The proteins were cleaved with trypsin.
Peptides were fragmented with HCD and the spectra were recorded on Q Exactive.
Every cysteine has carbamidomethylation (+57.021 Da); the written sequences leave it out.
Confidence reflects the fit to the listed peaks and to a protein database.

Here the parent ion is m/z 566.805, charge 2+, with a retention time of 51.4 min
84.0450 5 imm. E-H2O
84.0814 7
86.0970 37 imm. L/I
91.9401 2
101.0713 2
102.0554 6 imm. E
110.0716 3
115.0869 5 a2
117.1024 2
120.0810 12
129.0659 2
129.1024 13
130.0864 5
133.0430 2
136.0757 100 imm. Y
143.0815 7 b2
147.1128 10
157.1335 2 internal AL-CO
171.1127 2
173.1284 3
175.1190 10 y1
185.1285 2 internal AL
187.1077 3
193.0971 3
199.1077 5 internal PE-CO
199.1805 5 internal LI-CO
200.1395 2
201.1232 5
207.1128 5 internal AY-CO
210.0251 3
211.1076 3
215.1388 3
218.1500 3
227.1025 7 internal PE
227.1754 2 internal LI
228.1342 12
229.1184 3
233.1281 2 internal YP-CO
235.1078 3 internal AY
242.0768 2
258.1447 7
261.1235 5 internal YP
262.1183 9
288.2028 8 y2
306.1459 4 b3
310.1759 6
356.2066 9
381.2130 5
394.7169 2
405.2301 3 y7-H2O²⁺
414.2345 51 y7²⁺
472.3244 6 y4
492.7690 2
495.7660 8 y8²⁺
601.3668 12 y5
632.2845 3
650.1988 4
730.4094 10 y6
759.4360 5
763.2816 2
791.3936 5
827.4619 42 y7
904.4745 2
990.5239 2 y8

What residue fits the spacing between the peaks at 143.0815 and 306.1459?
The difference is 163.0644, which corresponds to tyrosine (Y), residue mass 163.0633.

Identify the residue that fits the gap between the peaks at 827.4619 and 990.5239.
The residue matching the gap of 163.0620 is tyrosine (Y), residue mass 163.0633.

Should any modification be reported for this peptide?
The answer is no.

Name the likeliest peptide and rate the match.
AAYPEEALIR
Estimated confidence: 99%

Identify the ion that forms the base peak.
That's imm. Y at m/z 136.0757, in other words the immonium ion of tyrosine.

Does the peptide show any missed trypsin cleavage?
There are none.

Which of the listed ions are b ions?
b2 and b3.

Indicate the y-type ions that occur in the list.
y1, y2, y4, y5, y6, y7 and y8.